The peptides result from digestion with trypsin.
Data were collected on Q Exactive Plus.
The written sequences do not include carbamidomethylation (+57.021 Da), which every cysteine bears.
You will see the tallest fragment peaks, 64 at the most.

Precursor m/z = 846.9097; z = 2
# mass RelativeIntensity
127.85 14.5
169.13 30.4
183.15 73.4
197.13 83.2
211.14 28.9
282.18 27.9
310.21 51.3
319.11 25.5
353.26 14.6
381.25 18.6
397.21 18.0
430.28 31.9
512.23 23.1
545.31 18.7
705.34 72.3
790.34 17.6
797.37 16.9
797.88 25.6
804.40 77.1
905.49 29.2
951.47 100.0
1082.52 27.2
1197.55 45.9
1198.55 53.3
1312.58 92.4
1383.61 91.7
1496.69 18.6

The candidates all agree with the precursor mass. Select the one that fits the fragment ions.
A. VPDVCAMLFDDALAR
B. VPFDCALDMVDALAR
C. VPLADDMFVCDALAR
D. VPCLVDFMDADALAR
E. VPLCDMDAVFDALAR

Answer: C
b and y ions matched: 5 for A, 5 for B, 14 for C, 5 for D and 7 for E.

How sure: 0.99
Explained peaks:
ion	m/z
y4	430.28
y5	545.31
y6	705.34
y7	804.40
y8	951.47
y9	1082.52
y10	1197.55
y11	1312.58
y12	1383.61
y13	1496.69
y14^2	797.37
b2	197.13
b3	310.21
b4	381.25
a2	169.13
a4	353.26
internal PL-CO	183.15
internal PL	211.14
internal PLA	282.18
internal PLAD	397.21
internal PLADD	512.23
y14^2+i	797.88
y10+i	1198.55